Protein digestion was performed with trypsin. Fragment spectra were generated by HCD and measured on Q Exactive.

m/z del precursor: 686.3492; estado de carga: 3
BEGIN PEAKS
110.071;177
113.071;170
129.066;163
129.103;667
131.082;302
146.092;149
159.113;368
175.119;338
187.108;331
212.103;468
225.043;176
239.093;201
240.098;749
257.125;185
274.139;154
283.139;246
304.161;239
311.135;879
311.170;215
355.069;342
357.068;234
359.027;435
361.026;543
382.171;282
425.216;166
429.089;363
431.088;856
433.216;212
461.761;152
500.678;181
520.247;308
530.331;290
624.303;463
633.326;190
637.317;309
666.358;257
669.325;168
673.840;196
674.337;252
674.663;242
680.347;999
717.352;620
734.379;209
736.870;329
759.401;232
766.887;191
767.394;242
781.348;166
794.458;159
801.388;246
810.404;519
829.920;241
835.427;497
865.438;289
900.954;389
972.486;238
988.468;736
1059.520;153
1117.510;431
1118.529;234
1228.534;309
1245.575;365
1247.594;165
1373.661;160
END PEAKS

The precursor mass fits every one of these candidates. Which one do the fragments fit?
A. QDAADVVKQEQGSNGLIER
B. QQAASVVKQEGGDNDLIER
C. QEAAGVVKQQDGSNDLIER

(B)

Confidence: 99%
Assignments: [(680.347, "p-H2O+++"), (311.135, "b(3)-NH3"), (240.098, "b(2)-NH3"), (988.468, "y(9)"), (1117.510, "y(10)"), (900.954, "y(17)++"), (1245.575, "y(11)"), (175.119, "y(1)"), (736.870, "y(13)++"), (1228.534, "y(11)-NH3"), (530.331, "y(4)"), (865.438, "y(16)++"), (382.171, "b(4)-NH3"), (666.358, "b(7)-H2O"), (829.920, "y(15)++"), (304.161, "y(2)"), (759.401, "y(6)"), (257.125, "b(2)"), (1373.661, "y(12)"), (794.458, "b(8)-H2O"), (461.761, "b(9)-H2O++")]